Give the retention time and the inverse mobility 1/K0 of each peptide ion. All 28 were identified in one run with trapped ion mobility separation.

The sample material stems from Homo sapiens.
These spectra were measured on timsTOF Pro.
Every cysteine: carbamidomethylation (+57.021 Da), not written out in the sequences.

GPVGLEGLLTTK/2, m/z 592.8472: 66.7 min, 1/K0 0.897
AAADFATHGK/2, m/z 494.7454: 13.8 min, 1/K0 0.834
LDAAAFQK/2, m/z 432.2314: 31.9 min, 1/K0 0.787
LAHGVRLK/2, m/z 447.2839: 26.1 min, 1/K0 0.846
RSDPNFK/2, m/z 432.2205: 0.5 min, 1/K0 0.784
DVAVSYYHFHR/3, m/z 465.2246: 38.1 min, 1/K0 0.757
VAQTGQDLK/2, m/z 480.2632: 14.1 min, 1/K0 0.829
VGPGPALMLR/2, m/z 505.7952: 51.8 min, 1/K0 0.863
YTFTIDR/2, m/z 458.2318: 44.1 min, 1/K0 0.829
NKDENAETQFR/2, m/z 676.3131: 16.9 min, 1/K0 0.936
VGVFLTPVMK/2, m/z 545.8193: 65.0 min, 1/K0 0.864
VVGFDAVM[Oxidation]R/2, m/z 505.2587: 41.4 min, 1/K0 0.845
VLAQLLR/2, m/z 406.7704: 46.3 min, 1/K0 0.795
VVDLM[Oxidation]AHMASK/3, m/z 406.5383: 29.8 min, 1/K0 0.770
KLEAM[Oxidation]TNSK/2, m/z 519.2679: 7.2 min, 1/K0 0.843
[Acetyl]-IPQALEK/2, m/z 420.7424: 32.9 min, 1/K0 0.796
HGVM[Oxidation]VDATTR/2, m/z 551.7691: 16.0 min, 1/K0 0.867
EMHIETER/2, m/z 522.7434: 19.3 min, 1/K0 0.868
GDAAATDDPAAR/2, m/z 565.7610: 17.9 min, 1/K0 0.882
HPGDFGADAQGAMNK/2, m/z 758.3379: 30.0 min, 1/K0 0.998
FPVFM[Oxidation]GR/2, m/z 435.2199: 43.5 min, 1/K0 0.815
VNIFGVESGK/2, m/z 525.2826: 50.3 min, 1/K0 0.856
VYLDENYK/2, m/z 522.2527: 34.2 min, 1/K0 0.886
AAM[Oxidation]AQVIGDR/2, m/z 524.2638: 22.5 min, 1/K0 0.846
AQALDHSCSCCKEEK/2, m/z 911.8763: 9.1 min, 1/K0 1.103
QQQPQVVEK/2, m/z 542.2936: 17.7 min, 1/K0 0.884
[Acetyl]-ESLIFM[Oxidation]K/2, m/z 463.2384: 44.5 min, 1/K0 0.825
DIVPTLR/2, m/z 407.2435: 48.4 min, 1/K0 0.784